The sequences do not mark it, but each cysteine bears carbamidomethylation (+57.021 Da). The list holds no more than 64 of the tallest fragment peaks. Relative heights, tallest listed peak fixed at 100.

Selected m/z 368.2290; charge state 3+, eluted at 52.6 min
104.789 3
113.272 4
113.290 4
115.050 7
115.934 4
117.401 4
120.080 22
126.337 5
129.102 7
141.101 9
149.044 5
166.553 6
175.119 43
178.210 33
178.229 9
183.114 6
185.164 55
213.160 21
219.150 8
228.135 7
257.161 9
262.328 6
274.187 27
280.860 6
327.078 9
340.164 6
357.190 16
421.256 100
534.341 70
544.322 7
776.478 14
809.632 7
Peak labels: 175.119 [y1 +R]; 274.187 [y2 +V]; 421.256 [y3 +F]; 534.341 [y4 +I]; 776.478 [y5 +K[GG]]; 213.160 [b2 +VL]; 257.161 [y2-NH3]; 185.164 [a2]; 228.135 [internal LN]; 357.190 [internal NK[GG]]; 120.080 [immonium F]
Proposed sequence: VLNK[GG]IFVR
Conf.: very high
Lower-ranked matches: none in contention
Mods: a diglycine remnant of ubiquitin on K4; Elemental formula: C51H87N15O12; Mass error: -0.6 ppm; Intensity explained: 71%; Bond coverage: 6 of 7; Protein match: Paraneoplastic antigen-like protein 8A (PNMA8A, Q86V59); Taxon: Homo sapiens; Neutral mass: 1101.665 Da

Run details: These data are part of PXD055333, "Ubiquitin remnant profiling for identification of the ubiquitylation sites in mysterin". The sample analysed here came from Homo sapiens. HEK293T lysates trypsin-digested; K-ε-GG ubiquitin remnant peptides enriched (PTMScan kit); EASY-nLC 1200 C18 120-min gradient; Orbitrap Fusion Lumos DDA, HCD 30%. Conditions of this sample: strain: HEK293T; material: cells; extract: K-ε-GG ubiquitin remnant peptide enrichment. Enzymatic digestion was performed using trypsin. MS instrument: Orbitrap Fusion Lumos | fragmentation: HCD.